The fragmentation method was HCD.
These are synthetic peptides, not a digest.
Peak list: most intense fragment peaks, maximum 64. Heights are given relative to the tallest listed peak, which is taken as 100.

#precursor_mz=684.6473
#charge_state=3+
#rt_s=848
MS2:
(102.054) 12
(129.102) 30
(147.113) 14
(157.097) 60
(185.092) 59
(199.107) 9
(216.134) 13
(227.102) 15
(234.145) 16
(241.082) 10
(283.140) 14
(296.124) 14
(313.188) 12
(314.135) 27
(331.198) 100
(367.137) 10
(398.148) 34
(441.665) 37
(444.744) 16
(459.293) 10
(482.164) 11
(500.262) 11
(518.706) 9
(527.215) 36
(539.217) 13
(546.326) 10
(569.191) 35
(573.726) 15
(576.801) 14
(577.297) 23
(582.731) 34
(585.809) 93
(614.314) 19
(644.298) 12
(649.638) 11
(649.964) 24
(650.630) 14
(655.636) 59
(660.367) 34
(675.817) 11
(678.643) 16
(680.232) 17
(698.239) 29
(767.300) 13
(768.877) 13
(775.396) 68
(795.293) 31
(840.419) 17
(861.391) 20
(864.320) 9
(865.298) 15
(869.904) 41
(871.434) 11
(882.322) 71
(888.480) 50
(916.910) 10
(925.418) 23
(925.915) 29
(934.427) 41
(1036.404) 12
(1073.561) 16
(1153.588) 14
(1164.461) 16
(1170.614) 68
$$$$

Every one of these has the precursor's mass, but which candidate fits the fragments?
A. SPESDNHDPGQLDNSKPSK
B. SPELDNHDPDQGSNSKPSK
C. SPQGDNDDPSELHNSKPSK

A fits best. Count of matched b and y ions: 24 for A, 10 for B and 8 for C.

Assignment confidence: 0.98
Fragment annotation: 102.054 = Imm-E, 129.102 = y1-H2O, 147.113 = y1, 157.097 = a2, 185.092 = b2, 199.107 = int(PE-CO), 216.134 = y2-H2O, 227.102 = int(PE), 234.145 = y2, 283.140 = int(PGQ), 296.124 = b3-H2O, 313.188 = y3-H2O, 314.135 = b3, 331.198 = y3, 367.137 = int(DNH), 441.665 = b8++, 444.744 = y8++, 459.293 = y4, 482.164 = int(DNHD), 500.262 = y9-NH3++, 518.706 = b10++, 546.326 = y5, 573.726 = b11-H2O++, 576.801 = y11-H2O++, 577.297 = y11-NH3++, 582.731 = b11++, 585.809 = y11++, 655.636 = y18+++, 660.367 = y6, 678.643 = prec-H2O+++, 767.300 = b7, 768.877 = y14++, 775.396 = y7, 861.391 = y16-NH3++, 864.320 = b8-H2O, 865.298 = b8-NH3, 869.904 = y16++, 882.322 = b8, 888.480 = y8, 925.418 = y17-H2O++, 925.915 = y17-NH3++, 934.427 = y17++, 1036.404 = b10, 1073.561 = y10, 1153.588 = y11-NH3, 1164.461 = b11, 1170.614 = y11